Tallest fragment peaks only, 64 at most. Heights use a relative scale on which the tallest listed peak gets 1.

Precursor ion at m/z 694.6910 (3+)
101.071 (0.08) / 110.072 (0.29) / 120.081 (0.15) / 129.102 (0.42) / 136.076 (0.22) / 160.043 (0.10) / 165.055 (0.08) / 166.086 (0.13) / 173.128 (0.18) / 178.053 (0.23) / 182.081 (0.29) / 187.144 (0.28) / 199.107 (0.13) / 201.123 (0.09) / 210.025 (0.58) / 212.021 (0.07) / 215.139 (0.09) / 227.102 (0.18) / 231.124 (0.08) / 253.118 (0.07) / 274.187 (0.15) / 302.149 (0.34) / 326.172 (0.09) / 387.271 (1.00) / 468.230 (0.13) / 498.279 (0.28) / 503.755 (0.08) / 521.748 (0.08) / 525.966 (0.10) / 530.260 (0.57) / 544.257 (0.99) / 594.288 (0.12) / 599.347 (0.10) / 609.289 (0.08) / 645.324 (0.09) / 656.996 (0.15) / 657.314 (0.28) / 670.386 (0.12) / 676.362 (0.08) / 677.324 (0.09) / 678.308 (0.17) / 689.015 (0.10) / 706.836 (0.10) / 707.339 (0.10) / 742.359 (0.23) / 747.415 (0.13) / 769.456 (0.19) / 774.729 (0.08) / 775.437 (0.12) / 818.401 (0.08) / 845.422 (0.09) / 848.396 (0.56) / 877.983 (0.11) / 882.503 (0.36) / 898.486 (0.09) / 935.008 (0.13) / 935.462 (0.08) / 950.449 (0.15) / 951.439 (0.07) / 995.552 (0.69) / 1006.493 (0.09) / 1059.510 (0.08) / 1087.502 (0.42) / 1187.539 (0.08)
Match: RAC[+57.0215]KEAAYHPEVAPDVRL
Confidence: high
Modifications: carbamidomethylation on C3
Matched intensity: 47%
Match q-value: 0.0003
From protein: Talin-1 (TLN1, Q9Y490)
Residues whose order the peaks leave open: R1-Y8, P10-E11, P14-D15, V16-L18
Labelled peaks:
* 110.07 = H immonium
* 136.08 = Y immonium
* 199.11 = int PE-CO
* 227.10 = int PE
* 326.17 = int PEV
* 387.27 = y3
* 498.28 = y9++
* 544.26 = b9++
* 599.35 = y5
* 609.29 = int PEVAPD
* 670.39 = y6
* 689.02 = precursor-NH3+++
* 706.84 = b12++
* 707.34 = b12++ isotope
* 742.36 = b13++
* 769.46 = y7
* 848.40 = b15++
* 950.45 = b8
* 995.55 = y9
* 1059.51 = a9
* 1087.50 = b9

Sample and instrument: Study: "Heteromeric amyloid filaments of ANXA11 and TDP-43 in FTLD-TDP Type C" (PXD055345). The sample comes from Homo sapiens. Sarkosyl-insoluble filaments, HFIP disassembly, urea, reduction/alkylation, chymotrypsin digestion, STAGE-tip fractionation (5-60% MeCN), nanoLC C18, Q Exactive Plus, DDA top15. The sample: material: prefrontal cortex, sarkosyl-insoluble filament extract; clinical group: FTLD-TDP type C; extract: sarkosyl-insoluble, chymotrypsin digest; fraction: 3. Digestion was done with chymotrypsin. Run on Q Exactive Plus, fragmented with HCD.